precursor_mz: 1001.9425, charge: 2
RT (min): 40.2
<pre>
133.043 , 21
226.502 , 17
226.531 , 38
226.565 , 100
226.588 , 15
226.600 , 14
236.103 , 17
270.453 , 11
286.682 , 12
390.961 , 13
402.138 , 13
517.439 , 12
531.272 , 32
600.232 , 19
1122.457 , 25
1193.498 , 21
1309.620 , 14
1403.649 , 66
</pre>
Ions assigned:
ion	m/z
Imm-C(cam)	133.043
b4+	402.138
y4+	531.272
y9+	1122.457
y10+	1193.498
y12+	1403.649
Peptide candidates: {"SPC[Carbamidomethyl]GPTPLANSC[Carbamidomethyl]TEPC[Carbamidomethyl]VR": 0.90}
Molecular formula: C80H131N25O29S3 | Monoisotopic mass: 2001.8707 Da | Precursor mass error: -0.1 ppm | Share of listed intensity explained: 39% | Bond coverage: 5 of 17 | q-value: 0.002 | Stretches of unproven order: S1-G4, P5-T6, P7-L8, N10-E14, P15-R18

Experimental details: Sample details: material: tomb wall material. Proteins were proteolysed with trypsin. Peptides were fragmented with HCD and the spectra were recorded on Orbitrap Exploris 480.